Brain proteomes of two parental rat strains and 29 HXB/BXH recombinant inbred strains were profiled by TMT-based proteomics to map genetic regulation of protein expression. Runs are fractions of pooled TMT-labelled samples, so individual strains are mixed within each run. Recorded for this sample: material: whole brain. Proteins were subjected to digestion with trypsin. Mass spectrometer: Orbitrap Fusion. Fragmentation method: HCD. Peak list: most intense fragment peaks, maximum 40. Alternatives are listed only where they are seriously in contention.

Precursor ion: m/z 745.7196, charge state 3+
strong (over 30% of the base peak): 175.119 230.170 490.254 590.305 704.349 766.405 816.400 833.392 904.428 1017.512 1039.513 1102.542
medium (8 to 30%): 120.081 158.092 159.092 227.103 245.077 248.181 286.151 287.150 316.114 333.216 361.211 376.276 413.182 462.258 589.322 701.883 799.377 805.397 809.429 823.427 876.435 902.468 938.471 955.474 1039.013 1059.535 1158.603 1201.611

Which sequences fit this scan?
(+229.16)-MEVDEALVFRPEWTQR
Confidence: 99%

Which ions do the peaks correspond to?
imm F: 120.081
y1-17: 158.092
imm W: 159.092
y1: 175.119
int PE: 227.103
tag ion: 230.170
int DE: 245.077
y2-17: 286.151
int DEA: 316.114
a1: 333.216
b1: 361.211
int PEW: 413.182
a2: 462.258
b2: 490.254
b3: 589.322
y4: 590.305
y11(2+): 701.883
b4: 704.349
y12(2+): 766.405
y6-17: 799.377
a5: 805.397
y6: 816.400
b12(2+): 823.427
b5: 833.392
a6: 876.435
b6: 904.428
y7-17: 955.474
b7: 1017.512
y8-17: 1102.542
y9-17: 1201.611